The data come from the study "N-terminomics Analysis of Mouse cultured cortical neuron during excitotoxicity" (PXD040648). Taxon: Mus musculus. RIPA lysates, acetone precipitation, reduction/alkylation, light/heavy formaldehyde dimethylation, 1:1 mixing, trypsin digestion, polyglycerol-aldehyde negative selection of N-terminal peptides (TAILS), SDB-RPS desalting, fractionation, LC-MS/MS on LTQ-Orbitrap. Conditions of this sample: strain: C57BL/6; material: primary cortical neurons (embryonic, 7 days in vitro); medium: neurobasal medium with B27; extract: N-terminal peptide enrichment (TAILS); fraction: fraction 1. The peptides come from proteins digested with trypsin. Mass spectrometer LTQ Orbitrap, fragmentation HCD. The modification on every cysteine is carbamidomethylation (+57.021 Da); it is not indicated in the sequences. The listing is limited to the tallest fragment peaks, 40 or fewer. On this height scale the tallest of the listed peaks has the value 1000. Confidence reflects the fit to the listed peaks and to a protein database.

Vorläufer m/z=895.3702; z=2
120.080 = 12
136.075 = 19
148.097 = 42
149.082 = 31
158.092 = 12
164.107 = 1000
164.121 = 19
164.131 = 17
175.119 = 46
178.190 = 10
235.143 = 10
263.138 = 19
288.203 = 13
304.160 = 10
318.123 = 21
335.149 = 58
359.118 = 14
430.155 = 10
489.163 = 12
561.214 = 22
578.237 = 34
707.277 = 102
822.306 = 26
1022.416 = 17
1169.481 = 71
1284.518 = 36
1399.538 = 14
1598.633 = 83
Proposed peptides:
- [Dimethyl]-YAQDDFSLDENECR - 90%
Modifications: dimethylation on the N-terminus | Formula: C74H108N20O30S | Monoisotopic mass: 1788.7261 Da | Species: Mus musculus | Neutral mass: 1788.726 Da | Residues whose order the peaks leave open: S7-L8, N11-E12
Fragment assignments:
ion	m/z
a1	164.107
y5	707.277
y13	1598.633
y9	1169.481
y2	335.149
y1	175.119
y10	1284.518
y4	578.237
y6	822.306
y4-NH3	561.214
y2-NH3	318.123
immonium Y	136.075
b2	263.138
y8	1022.416
y11	1399.538
int. QDD	359.118
immonium F	120.080
y1-NH3	158.092
a2	235.143
int. AQDD	430.155